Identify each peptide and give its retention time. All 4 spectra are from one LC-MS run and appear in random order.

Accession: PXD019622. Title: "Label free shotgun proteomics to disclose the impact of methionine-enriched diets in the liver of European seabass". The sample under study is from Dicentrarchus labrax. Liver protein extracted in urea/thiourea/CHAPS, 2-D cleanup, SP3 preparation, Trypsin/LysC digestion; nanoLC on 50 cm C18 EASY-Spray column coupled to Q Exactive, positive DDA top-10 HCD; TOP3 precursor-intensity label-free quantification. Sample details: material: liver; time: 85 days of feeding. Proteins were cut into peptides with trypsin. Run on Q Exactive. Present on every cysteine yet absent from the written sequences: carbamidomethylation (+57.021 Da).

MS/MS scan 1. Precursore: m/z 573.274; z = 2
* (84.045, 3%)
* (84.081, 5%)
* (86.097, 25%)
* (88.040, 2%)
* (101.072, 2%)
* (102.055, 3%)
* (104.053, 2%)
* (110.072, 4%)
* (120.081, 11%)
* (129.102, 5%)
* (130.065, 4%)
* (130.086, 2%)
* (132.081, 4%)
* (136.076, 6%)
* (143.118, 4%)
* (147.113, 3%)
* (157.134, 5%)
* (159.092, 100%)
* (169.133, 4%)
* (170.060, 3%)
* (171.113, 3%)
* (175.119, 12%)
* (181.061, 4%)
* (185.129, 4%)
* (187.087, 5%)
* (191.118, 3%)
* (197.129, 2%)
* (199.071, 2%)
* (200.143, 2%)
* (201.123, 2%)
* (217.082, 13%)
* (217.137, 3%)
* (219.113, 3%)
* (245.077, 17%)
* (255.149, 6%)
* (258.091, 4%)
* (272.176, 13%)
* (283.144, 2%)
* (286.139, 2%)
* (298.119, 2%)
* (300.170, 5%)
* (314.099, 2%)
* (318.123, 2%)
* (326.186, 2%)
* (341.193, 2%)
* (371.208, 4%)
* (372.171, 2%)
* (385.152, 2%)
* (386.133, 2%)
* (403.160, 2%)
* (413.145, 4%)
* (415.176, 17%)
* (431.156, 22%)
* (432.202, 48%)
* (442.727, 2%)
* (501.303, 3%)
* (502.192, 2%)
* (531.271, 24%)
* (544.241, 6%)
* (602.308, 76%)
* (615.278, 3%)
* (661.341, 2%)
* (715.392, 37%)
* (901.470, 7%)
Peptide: DEWLAVPCR
Estimated confidence: near certain, 99%
Peak assignments:
imm. W: 159.09
y(5): 602.31
y(3): 432.20
y(6): 715.39
imm. L/I: 86.10
y(4): 531.27
b(3): 431.16
y(3)-NH3: 415.18
b(2): 245.08
internal WL-CO: 272.18
a(2): 217.08
y(1): 175.12
y(7): 901.47
b(4): 544.24
internal WL: 300.17
internal LA-CO: 157.13
internal VP-CO: 169.13
internal WLA: 371.21
internal LA: 185.13
b(3)-H2O: 413.15
internal PC: 258.09
internal AV-CO: 143.12
imm. E-H2O: 84.05
b(5): 615.28
imm. E: 102.06
internal AV: 171.11
internal VP: 197.13
y(2)-NH3: 318.12
y(7)-NH3^2+: 442.73
a(1): 88.04
a(3): 403.16
RT (min): 86.4

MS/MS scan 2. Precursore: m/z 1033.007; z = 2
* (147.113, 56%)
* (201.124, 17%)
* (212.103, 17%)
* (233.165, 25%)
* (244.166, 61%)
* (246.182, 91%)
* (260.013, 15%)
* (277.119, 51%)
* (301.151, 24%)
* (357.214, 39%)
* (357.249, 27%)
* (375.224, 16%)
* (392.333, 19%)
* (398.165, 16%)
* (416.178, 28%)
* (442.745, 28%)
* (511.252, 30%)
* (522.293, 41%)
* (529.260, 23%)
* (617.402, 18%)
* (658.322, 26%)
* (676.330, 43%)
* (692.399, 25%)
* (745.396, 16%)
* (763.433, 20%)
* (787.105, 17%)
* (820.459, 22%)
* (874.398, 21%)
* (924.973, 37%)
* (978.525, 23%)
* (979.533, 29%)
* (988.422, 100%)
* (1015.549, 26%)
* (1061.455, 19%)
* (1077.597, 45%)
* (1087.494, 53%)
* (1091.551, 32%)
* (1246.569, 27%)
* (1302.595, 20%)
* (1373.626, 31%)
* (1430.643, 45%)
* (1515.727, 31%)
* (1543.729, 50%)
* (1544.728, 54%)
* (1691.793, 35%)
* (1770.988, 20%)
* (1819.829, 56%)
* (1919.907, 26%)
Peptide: TDELREEDVGTGAGLFEVK
Estimated confidence: near certain, 99%
Peak assignments:
b(8): 988.42
y(2): 246.18
b(17): 1819.83
y(1): 147.11
b(15) isotope: 1544.73
b(9): 1087.49
internal FE: 277.12
b(15): 1543.73
y(11): 1077.60
b(14): 1430.64
y(4): 522.29
y(3)-H2O: 357.21
y(17)^2+: 924.97
b(13): 1373.63
a(15): 1515.73
y(10) isotope: 979.53
y(6): 692.40
y(10): 978.53
y(8): 820.46
b(12): 1302.60
y(7): 763.43
y(3): 375.22
RT (min): 87.4

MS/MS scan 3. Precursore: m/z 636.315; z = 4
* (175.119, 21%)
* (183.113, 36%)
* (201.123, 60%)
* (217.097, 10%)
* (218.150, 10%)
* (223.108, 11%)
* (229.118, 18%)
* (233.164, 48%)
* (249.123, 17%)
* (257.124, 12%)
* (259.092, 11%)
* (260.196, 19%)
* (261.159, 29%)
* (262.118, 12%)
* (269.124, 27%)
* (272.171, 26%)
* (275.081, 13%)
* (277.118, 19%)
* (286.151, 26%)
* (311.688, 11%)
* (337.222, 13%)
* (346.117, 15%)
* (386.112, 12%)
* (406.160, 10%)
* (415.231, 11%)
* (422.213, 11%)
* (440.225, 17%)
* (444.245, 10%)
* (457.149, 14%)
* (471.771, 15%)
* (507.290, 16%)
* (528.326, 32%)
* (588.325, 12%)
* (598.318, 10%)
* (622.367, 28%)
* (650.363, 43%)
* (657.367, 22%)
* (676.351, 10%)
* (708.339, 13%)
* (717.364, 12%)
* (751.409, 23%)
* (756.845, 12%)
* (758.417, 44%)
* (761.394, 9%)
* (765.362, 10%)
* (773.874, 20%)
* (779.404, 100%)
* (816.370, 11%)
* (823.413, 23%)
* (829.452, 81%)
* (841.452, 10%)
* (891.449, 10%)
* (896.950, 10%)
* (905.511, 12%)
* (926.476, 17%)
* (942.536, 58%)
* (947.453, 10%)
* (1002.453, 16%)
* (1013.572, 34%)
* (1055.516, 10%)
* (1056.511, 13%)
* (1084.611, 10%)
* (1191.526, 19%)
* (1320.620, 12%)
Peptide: ERPGPIEFEECNAAIATEGAKPR
Estimated confidence: near certain, 99%
Peak assignments:
b(7): 779.40
y(8): 829.45
y(9): 942.54
y(7): 758.42
b(6): 650.36
y(10): 1013.57
y(5): 528.33
a(6): 622.37
b(2)-NH3: 269.12
b(2): 286.15
y(2): 272.17
a(7): 751.41
y(6): 657.37
y(1): 175.12
internal EF: 277.12
b(4): 440.23
b(8): 926.48
internal EF-CO: 249.12
y(10)^2+: 507.29
y(9)^2+: 471.77
internal CNA: 346.12
internal CN: 275.08
internal NAA: 257.12
b(4)-H2O: 422.21
internal EE: 259.09
y(8)^2+: 415.23
y(11): 1084.61
b(9): 1055.52
internal EFE: 406.16
b(7)-H2O: 761.39
RT (min): 62.7

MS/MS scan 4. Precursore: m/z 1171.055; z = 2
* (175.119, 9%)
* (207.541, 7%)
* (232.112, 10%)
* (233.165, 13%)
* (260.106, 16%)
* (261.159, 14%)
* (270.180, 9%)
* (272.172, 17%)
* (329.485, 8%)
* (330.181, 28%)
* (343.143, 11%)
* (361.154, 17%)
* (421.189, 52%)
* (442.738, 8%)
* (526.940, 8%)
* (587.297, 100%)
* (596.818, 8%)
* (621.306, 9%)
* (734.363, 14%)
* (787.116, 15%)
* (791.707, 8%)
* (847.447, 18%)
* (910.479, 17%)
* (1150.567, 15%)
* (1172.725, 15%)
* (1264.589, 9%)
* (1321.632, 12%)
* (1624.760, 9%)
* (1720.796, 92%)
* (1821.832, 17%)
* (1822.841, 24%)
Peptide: FICVTPTNSGNTSDLFPMSPR
Estimated confidence: near certain, 99%
Peak assignments:
y(5): 587.30
y(16): 1720.80
b(3): 421.19
y(17) isotope: 1822.84
y(7): 847.45
internal CVT: 361.15
y(17): 1821.83
y(2): 272.17
internal CV: 260.11
y(10): 1150.57
b(2): 261.16
y(6): 734.36
a(2): 233.17
y(12): 1321.63
internal CVT-H2O: 343.14
internal CV-CO: 232.11
y(11): 1264.59
y(1): 175.12
b(5): 621.31
RT (min): 115.6